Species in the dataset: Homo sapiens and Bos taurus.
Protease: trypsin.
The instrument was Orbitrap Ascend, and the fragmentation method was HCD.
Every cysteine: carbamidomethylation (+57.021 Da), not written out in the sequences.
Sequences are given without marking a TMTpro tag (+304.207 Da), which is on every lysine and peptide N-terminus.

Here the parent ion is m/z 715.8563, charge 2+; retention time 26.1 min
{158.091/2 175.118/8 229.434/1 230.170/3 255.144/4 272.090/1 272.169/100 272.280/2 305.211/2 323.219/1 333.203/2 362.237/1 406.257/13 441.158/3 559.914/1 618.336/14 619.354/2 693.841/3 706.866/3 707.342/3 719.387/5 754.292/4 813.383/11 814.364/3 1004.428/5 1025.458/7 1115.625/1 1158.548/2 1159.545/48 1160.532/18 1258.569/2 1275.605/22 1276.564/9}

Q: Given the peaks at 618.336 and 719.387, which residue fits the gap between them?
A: The gap equals 101.051 and corresponds to threonine (T), which has a residue mass of 101.048.

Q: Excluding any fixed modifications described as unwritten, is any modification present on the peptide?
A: No modification to report.

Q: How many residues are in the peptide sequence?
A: 10 residues long.

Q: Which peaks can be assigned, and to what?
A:
175.12 y1 +R
272.17 y2 +P
813.38 y7
1025.46 y9 +PD
406.26 b1 +T
618.34 b3 +PD
719.39 b4 +T
1159.55 b8
158.09 y1-NH3
255.14 y2-NH3
707.34 p-NH3²⁺
305.21 intact tag

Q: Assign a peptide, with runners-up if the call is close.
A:
1) TPDTPNNDPR (confidence 99%)